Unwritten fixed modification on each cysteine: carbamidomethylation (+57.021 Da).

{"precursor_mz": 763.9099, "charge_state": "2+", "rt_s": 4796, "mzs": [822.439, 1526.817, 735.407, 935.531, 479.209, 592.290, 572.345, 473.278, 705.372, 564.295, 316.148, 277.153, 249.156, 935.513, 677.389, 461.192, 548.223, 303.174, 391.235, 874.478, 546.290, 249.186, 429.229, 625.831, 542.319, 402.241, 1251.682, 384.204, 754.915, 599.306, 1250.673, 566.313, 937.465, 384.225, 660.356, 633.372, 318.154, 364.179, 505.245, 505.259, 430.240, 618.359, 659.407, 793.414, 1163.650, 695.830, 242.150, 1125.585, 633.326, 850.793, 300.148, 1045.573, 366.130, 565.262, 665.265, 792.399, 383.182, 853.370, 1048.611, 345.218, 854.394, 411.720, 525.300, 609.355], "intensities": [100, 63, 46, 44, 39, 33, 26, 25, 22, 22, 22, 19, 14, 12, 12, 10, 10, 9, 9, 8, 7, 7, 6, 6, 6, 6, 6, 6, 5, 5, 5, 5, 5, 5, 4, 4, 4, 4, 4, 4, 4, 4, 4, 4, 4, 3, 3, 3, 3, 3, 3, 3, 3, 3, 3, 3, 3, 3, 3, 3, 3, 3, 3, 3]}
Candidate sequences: {"YLSDLLSYVAVGAR": "99%"}
Matched intensity: 68%
Fragment ions: y8 (822.439), y7 (735.407), y9 (935.531), b4 (479.209), b5 (592.290), y6 (572.345), y5 (473.278), b6 (705.372), a5 (564.295), int(LSD) (316.148), b2 (277.153), a2 (249.156), b4-H2O (461.192), y3 (303.174), int(LSDL) (429.229), y12^2 (625.831), y4 (402.241), y12 isotope (1251.682), parent-H2O^2 (754.915), y12 (1250.673), b8-H2O (937.465), b3 (364.179), y11 (1163.650), b10 (1125.585), b7 (792.399), y10 (1048.611), y8^2 (411.720)

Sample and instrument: Protease used: trypsin.